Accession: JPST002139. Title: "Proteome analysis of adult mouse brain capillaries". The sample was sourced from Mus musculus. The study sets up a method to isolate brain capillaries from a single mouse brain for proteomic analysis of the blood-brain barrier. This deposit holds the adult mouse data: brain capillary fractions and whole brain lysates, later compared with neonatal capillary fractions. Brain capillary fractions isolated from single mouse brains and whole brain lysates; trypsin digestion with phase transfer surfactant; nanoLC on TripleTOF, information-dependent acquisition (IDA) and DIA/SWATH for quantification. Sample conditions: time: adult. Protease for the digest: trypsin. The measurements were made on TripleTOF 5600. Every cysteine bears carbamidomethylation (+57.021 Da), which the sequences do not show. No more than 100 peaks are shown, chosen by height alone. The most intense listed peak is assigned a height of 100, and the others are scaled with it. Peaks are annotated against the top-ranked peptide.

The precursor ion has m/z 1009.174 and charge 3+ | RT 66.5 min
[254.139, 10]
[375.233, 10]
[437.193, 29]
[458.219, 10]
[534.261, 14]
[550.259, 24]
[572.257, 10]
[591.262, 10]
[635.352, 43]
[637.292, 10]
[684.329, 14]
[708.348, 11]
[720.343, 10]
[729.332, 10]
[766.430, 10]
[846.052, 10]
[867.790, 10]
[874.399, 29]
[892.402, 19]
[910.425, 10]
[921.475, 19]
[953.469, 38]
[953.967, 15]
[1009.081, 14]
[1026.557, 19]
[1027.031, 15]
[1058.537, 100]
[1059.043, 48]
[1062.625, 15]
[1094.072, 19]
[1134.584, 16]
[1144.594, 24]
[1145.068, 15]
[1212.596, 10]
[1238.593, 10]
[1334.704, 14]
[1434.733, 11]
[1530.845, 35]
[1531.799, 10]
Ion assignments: 375.23: y3+ +ISR, 635.35: y5+ +PY, 1334.70: y11+, 1530.85: y13+ +PV, 953.47: y16++ +PM[Oxidation]M, 1058.54: y18++ +PL, 1094.07: y19++ +A, 1144.59: y20++ +T, 550.26: b4+, 637.29: b5+ +S, 910.43: b8+ +TTA, 921.48: y16-CH4SO++, 720.34: b6-H2O+, 892.40: b8-H2O+, 572.26: PM[Oxidation]MPV internal, 953.97: y16++ M+1, 1059.04: y18++ M+1
Best match: SYWLSTTAPLPM[Oxidation]MPVAEEEIKPYISR - 0.45 / SYWLSTTAPLPMM[Oxidation]PVAEEEIKPYISR - 0.40
Protein match: Collagen alpha-2(IV) chain (Col4a2, P08122) | Protein positions: 1559-1584 | Observed mass: 3024.500 Da